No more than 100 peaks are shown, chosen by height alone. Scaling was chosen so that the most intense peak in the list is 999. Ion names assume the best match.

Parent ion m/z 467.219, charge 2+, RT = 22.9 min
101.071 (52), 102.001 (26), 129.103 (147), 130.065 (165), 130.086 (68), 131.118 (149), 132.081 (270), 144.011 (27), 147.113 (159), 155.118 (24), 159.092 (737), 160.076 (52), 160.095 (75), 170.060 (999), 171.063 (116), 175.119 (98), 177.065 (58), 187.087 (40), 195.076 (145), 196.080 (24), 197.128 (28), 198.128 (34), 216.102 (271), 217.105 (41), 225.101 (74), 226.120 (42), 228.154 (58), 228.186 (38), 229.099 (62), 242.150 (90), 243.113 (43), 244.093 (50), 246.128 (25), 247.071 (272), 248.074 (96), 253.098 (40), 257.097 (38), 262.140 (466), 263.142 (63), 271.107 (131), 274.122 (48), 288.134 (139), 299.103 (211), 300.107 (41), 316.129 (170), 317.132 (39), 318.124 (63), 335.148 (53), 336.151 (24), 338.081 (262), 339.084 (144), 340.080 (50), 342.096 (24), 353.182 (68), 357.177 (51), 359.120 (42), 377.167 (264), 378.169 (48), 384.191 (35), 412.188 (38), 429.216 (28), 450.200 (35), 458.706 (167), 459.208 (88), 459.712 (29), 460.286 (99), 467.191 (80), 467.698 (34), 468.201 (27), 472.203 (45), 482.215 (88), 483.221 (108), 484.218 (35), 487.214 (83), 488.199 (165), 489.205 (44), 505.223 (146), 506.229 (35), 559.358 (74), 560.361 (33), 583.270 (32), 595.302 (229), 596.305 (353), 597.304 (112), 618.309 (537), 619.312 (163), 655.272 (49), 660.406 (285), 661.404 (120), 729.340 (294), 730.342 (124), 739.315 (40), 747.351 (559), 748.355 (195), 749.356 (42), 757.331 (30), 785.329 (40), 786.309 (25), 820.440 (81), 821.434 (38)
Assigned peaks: 147.113 y1 +K, 262.140 y2 +D, 377.167 y3 +D, 505.223 y4 +Q, 618.309 y5 +L, 747.351 y6 +E, 316.129 b2 +WE, 429.216 b3 +L, 129.103 y1-H2O, 130.086 y1-NH3, 487.214 y4-H2O, 488.199 y4-NH3, 729.340 y6-H2O, 655.272 b5-NH3, 288.134 a2, 458.706 precursor-NH3++, 357.177 internal LQD, 359.120 internal QDD, 472.203 internal LQDD, 101.071 Q immonium, 159.092 W immonium, 160.095 W immonium 13C, 263.142 y2 13C, 317.132 b2 13C, 378.169 y3 13C, 459.208 precursor-NH3++ 13C, 459.712 precursor-NH3++ 13C2, 489.205 y4-NH3 13C, 506.229 y4 13C, 619.312 y5 13C, 730.342 y6-H2O 13C, 748.355 y6 13C, 749.356 y6 13C2
Peptide call: WELQDDK
Assignment confidence: very strong
Other candidates: none
Mods: none
Formula: C41H60N10O15
Monoisotopic mass: 932.4240 Da
Source protein: NPC intracellular cholesterol transporter 2 (NPC2, F7CIW5)
Position in protein: 128-134
Organism: Equus caballus
Observed mass: 932.423 Da
Order taken from the database: none
Likely also present: LC[Carbamidomethyl]TVATLR (2+), giving 175.119 y1, 274.122 b2, 460.286 y4, 559.358 y5, 660.406 y6, 820.440 y7

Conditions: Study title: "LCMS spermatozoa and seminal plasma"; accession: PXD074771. This one is from Equus caballus. The enzyme used for digestion was trypsin. Which instrument and fragmentation? Q Exactive HF and HCD.